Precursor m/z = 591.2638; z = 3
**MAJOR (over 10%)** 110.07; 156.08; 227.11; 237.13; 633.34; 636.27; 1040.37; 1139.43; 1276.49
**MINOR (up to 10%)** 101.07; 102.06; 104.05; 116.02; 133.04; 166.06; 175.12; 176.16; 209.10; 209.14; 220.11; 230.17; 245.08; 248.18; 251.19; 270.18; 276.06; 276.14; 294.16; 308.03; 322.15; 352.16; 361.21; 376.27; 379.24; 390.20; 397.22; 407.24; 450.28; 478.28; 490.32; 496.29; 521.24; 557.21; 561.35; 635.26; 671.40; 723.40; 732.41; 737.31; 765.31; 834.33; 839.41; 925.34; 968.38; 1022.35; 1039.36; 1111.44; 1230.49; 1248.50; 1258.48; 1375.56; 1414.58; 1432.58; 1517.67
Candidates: {"(tmt)-C(cam)MDEC(cam)DVHVGIAH": 0.99}
Molecular formula: C69[13C]4H115N20[15N]O24S3; Calculated monoisotopic mass: 1770.7691 Da; Intensity explained: 89%; Bond coverage: 12 of 12; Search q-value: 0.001; Organism: Nematostella vectensis; Residues the ladder does not order: none
Peaks accounted for:
| m/z | ion |
|---|---|
| 102.06 | imm. E |
| 104.05 | imm. M |
| 110.07 | imm. H |
| 133.04 | imm. C(cam) |
| 156.08 | y1 |
| 209.10 | y2-H2O |
| 209.14 | internal VH-CO |
| 227.11 | y2 |
| 230.17 | cleaved tag |
| 237.13 | internal VH |
| 245.08 | internal DE |
| 270.18 | internal VGI |
| 276.06 | internal C(cam)D |
| 294.16 | internal HVG |
| 352.16 | internal DVH |
| 390.20 | b1 |
| 397.22 | y4 |
| 407.24 | internal HVGI |
| 496.29 | y5 |
| 521.24 | b2 |
| 633.34 | y6 |
| 636.27 | b3 |
| 732.41 | y7 |
| 737.31 | a4 |
| 765.31 | b4 |
| 925.34 | b5 |
| 1022.35 | b6-H2O |
| 1040.37 | b6 |
| 1111.44 | a7 |
| 1139.43 | b7 |
| 1248.50 | a8 |
| 1258.48 | b8-H2O |
| 1276.49 | b8 |
| 1375.56 | b9 |
| 1414.58 | b10-H2O |
| 1432.58 | b10 |

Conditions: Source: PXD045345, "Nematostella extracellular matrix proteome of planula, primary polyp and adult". Sample: Nematostella vectensis. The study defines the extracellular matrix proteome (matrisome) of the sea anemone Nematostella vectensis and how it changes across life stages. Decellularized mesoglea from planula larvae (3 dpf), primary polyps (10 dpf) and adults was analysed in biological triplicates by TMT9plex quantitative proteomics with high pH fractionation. Conditions of this sample: material: decellularized mesoglea (extracellular matrix). The proteins were cleaved with trypsin. These spectra were measured on Q Exactive.